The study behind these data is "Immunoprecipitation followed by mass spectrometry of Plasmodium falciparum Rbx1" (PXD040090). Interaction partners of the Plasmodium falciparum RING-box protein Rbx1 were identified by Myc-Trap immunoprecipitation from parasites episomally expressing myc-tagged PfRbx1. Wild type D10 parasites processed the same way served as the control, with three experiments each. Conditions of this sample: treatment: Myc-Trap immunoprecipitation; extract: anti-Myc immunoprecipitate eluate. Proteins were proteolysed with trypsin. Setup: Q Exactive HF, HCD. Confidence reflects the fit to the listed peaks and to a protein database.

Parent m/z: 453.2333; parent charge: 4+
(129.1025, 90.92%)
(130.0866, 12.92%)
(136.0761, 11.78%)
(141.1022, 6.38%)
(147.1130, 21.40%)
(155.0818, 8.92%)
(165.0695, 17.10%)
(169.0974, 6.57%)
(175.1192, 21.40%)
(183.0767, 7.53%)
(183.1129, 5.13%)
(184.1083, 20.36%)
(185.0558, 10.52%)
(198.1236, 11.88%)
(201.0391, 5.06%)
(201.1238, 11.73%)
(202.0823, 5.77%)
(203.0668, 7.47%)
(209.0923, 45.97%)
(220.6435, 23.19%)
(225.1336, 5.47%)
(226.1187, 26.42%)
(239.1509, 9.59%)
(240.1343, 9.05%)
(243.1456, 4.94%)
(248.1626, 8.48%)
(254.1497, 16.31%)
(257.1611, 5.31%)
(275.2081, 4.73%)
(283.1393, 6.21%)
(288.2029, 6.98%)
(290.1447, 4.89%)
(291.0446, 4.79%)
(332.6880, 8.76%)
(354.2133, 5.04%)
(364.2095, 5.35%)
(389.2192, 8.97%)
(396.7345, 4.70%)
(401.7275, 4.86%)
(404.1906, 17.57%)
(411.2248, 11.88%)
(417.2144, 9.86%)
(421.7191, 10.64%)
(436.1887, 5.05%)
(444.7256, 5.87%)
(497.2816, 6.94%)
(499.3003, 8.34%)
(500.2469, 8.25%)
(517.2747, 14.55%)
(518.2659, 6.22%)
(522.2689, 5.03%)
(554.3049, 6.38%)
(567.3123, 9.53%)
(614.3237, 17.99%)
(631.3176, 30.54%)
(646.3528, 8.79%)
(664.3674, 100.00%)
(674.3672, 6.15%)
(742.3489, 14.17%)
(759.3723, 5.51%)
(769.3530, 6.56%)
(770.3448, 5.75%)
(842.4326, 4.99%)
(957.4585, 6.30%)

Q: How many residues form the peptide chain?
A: A total of 16 residues.

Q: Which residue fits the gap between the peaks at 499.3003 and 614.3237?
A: The gap equals 115.0234 and corresponds to aspartate (D), which has a residue mass of 115.0269.

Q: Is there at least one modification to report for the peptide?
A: Nope.

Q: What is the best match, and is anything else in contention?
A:
1) KQPANSNLDDIDSHKK - 99%

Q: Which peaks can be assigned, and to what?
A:
- 129.1025: y1-H2O
- 130.0866: y1-NH3
- 147.1130: y1
- 169.0974: b3-NH3 2+
- 198.1236: y3-NH3 2+
- 239.1509: b2-H2O
- 240.1343: b2-NH3
- 243.1456: y6 3+
- 257.1611: b2
- 275.2081: y2
- 354.2133: b3
- 364.2095: y6 2+
- 421.7191: y7 2+
- 499.3003: y4
- 522.2689: b5-NH3
- 614.3237: y5
- 842.4326: y7
- 957.4585: y8

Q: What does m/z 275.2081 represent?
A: The ion y2 accounts for m/z 275.2081: the last 2 residues (KK), charge 1+.

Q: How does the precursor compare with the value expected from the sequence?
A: The theoretical m/z is 453.2327, which gives an error of +1.3 ppm.